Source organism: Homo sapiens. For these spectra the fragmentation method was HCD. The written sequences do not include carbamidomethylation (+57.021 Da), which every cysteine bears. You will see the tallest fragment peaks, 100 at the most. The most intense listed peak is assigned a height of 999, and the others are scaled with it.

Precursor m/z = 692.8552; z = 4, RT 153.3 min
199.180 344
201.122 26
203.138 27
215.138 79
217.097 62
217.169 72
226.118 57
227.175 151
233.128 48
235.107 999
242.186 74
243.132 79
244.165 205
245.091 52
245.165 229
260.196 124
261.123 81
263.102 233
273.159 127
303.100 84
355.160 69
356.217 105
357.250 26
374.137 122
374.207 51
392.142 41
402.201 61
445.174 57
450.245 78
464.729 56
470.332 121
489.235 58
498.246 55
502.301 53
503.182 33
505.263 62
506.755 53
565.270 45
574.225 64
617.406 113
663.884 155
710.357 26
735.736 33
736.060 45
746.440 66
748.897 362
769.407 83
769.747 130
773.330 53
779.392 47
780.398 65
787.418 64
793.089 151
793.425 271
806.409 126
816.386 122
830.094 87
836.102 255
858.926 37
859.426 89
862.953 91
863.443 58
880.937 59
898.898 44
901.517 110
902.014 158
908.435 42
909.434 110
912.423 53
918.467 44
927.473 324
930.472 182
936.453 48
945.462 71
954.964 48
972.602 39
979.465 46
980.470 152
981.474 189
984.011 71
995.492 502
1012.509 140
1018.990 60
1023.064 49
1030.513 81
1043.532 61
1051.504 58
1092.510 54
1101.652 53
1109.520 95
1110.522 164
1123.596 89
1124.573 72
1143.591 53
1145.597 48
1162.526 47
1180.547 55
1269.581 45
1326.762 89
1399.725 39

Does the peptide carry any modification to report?
No modifications to list.

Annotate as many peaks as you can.
235.107 -> a2+, 793.425 -> y20+++ iso1, 836.102 -> y21+++, 263.102 -> b2+, 902.014 -> y15++ iso1, 663.884 -> y11++, 793.089 -> y20+++, 769.747 -> y19+++ iso1, 260.196 -> y2+, 374.137 -> b3-H2O+, 470.332 -> y4+, 617.406 -> y5+, 901.517 -> y15++, 356.217 -> int(EII), 1326.762 -> y11+, 769.407 -> y19+++, 242.186 -> y2-H2O+, 355.160 -> int(PQE), 746.440 -> y6+, 445.174 -> b4-H2O+, 1101.652 -> y9+, 245.091 -> b2-H2O+, 1023.064 -> y17++, 898.898 -> b15++, 392.142 -> b3+, 972.602 -> y8+, 735.736 -> y18+++

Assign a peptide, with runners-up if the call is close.
1) DFEATCDKPQIHPQEIIEFPILK - 0.99

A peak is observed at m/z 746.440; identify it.
That's y6+ at m/z 746.440, in other words the last 6 residues (EFPILK), charge 1+.